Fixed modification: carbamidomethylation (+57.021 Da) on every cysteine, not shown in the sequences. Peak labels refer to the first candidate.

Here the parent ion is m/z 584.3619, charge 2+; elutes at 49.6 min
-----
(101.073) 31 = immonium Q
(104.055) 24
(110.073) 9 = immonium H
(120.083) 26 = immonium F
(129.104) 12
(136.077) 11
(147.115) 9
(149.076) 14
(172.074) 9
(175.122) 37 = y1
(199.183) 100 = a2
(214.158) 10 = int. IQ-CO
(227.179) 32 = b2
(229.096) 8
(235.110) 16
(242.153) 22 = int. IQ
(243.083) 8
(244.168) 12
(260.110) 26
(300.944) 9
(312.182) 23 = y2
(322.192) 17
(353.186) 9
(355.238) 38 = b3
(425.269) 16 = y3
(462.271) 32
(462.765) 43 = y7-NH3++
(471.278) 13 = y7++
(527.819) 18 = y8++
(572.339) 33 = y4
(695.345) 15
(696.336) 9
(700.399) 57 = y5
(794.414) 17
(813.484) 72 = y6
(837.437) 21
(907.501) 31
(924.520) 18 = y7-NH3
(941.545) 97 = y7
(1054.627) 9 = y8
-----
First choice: IIQLQFLHR (confidence 99%)
Molecular formula: C55H90N16O12
Calculated mass: 1166.6924 Da
Bond coverage: 8 of 8
Precursor neutral mass: 1166.709 Da
Order not shown by the fragments: none

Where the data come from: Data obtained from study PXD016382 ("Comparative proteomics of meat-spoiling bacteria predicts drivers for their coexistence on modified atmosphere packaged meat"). Sample details: material: bacterial cells; medium: meat simulation medium; time: exponential growth phase. Digestion was done with trypsin. Spectra were acquired by HCD fragmentation; the instrument was Q Exactive HF-X.